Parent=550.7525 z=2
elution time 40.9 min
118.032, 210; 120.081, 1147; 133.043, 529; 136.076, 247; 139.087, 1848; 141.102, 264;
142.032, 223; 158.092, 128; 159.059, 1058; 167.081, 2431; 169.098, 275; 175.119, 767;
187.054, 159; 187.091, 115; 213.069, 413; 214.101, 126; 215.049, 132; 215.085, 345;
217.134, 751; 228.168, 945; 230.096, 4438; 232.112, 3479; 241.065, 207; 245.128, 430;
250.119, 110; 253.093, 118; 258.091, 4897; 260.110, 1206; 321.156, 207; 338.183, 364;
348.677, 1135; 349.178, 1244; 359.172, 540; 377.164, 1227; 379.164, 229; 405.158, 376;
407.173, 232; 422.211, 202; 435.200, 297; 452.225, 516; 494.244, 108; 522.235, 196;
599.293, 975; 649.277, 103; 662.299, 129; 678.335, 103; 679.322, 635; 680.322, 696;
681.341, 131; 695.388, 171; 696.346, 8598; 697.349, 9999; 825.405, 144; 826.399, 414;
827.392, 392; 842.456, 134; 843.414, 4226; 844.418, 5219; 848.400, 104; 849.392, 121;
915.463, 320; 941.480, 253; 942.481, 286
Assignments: y1 = 175.12 | y2 = 338.18 | y3 = 452.23 | y4 = 599.29 | y5 = 696.35 | y5^2 = 348.68 | y6 = 843.41 | y6^2 = 422.21 | b1 = 187.05 | b2 = 258.09 | b3 = 405.16 | b5 = 649.28 | y1-NH3 = 158.09 | y2-NH3 = 321.16 | y3-NH3 = 435.20 | y5-NH3 = 679.32 | a1 = 159.06 | a2 = 230.10 | a3 = 377.16 | internal FP-CO = 217.13 | internal FP = 245.13 | internal PFN = 359.17 | internal PFNY = 522.24 | imm. F = 120.08 | imm. C(cam) = 133.04 | imm. Y = 136.08
Best match: [Delta:H(2)C(2)]-C[Carbamidomethyl]AFPFNYR
Confidence: probable, 90%
Other candidates: none
PTMs: an acetaldehyde adduct on the N-terminus and carbamidomethylation on C1
Calculated monoisotopic mass: 1099.4909 Da
Source protein: Fibronectin type-II domain-containing protein (A0A3Q2I719)
Residues: 53-60
Order not shown by the fragments: none

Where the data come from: Sample species: Equus caballus. Sample conditions: material: seminal plasma. The digest was prepared with trypsin. MS instrument: Q Exactive HF | fragmentation: HCD.